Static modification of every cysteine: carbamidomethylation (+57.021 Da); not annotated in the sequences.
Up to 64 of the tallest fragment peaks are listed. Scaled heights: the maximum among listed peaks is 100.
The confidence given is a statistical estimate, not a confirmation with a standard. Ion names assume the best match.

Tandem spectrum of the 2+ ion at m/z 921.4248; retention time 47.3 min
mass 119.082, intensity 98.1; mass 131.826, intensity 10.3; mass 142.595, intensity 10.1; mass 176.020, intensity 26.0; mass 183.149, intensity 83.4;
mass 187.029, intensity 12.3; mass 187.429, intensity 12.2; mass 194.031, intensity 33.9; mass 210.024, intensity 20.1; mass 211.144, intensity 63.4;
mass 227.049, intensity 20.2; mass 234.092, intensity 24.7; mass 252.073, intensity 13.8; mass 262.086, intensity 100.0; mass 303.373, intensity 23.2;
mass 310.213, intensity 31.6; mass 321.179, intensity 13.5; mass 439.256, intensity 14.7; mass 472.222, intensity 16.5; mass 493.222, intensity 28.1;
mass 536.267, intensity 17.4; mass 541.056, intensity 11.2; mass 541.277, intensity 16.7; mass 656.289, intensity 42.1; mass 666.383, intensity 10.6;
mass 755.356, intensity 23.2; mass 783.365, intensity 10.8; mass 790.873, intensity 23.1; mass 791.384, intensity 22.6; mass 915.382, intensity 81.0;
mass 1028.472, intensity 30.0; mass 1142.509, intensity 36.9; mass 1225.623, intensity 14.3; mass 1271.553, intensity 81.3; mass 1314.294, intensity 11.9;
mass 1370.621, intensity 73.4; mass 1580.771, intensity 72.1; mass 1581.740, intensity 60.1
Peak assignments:
mz,ion
321.179,y3 +SSK
493.222,y5 +GD
656.289,y6 +Y
755.356,y7 +V
915.382,y8 +C
1028.472,y9 +I
1142.509,y10 +N
1271.553,y11 +E
1370.621,y12 +V
1580.771,y14 +PI
790.873,y14(2+)
262.086,b2 +TC
472.222,b4 +PI
234.092,a2
183.149,int PI-CO
211.144,int PI
310.213,int PIV
439.256,int PIVE
666.383,int PIVENI
Leading candidate: TCPIVENICVYGDSSK (confidence 99%)
Modifications: only the fixed ones
Mass error: +0.8 ppm
Explained intensity: 66%
Bond coverage: 10 of 15
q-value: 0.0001
Order taken from the database: T1-C2, P3-I4, G12-D13, S14-K16

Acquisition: Protein digestion was performed with trypsin. Acquisition: HCD on Q Exactive.